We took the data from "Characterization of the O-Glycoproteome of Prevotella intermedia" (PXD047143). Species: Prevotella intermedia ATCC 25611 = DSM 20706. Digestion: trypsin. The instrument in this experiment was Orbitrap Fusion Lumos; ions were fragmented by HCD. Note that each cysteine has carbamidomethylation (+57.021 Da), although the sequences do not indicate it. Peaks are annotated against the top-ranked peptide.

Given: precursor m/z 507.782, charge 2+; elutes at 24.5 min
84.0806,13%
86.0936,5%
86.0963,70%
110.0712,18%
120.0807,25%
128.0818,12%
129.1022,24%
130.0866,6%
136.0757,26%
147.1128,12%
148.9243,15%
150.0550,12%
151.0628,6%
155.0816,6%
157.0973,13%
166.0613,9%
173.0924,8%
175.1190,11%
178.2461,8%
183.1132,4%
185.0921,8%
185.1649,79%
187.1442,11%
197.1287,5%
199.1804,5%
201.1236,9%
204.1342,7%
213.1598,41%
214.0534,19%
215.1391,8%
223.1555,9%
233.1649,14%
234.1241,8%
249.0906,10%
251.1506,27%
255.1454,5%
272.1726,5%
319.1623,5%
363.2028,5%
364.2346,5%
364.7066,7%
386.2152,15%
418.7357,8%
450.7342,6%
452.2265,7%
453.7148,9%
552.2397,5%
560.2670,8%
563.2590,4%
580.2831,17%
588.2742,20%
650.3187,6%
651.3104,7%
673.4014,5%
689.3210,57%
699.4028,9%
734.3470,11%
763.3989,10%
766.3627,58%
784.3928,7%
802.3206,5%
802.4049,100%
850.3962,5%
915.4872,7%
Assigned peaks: 175.1190 -> y1 +R, 272.1726 -> y2 +P, 386.2152 -> y3 +N, 588.2742 -> y5 +SD, 689.3210 -> y6 +T, 802.4049 -> y7 +L, 915.4872 -> y8 +I, 213.1598 -> b2 +VI, 255.1454 -> y2-NH3, 784.3928 -> y7-H2O, 185.1649 -> a2, 187.1442 -> int(LT-CO), 197.1287 -> int(LT-H2O), 215.1391 -> int(LT), 86.0963 -> L/I immonium
Match: VILTSDNPR (prob. 0.99)
Mods: none
Calculated mass: 1013.5506 Da
Bonds covered: 7 of 8
From protein: UDP-N-acetylmuramoyl-L-alanyl-D-glutamate--2,6-diaminopimelate ligase (murE, A0A2M8MBC5)
Residues: 399-407
Protein's organism: Prevotella intermedia
Neutral mass: 1013.549 Da
Stretches of unproven order: S5-D6